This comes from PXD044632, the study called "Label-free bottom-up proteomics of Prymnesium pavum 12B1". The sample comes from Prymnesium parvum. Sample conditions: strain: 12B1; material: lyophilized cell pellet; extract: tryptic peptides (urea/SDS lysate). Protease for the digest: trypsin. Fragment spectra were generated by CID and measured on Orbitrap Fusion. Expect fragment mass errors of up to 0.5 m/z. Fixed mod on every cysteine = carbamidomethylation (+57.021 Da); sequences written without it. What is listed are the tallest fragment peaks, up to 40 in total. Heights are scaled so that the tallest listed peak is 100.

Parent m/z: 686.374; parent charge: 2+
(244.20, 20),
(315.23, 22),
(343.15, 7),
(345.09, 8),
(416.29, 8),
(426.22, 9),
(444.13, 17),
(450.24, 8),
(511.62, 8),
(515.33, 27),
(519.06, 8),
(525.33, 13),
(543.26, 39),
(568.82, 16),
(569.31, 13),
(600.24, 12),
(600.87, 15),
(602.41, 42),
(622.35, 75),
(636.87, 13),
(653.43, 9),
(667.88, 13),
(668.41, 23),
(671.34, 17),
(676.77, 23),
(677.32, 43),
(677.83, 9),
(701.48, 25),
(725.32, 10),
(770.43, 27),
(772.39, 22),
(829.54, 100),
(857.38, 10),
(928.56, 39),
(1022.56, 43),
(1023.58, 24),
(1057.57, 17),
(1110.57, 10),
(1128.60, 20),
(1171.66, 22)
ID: VTGGEVGAVSSLAPK
Certainty: almost certain, 99%
Modifications: none; Chemical formula: C59H102N16O21; Intensity explained: 66%; Backbone bonds with an ion: 9 of 14; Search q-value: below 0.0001; Protein match: 60S ribosomal protein L12 (AB1Y20_010517, A0AB34IRQ7); Protein positions: 17-31; Taxon: Prymnesium parvum; Observed mass: 1370.733 Da; Order not shown by the fragments: G3-E5, S11-A13, P14-K15
Interpreted peaks: y2 = 244.20; y3 or b4 = 315.23; a5 = 416.29; b5-18 = 426.22; b5 = 444.13; y5 = 515.33; b6-18 = 525.33; b6 = 543.26; b7 = 600.24; y6 = 602.41; y14^2 = 636.87; b8-18 = 653.43; b8 = 671.34; p-18^2 = 677.32; y7 = 701.48; b9 = 770.43; y8 = 772.39; y9 = 829.54; b10 = 857.38; y10 = 928.56; y11 or b12 = 1057.57; b13-18 = 1110.57; b13 = 1128.60; y13 = 1171.66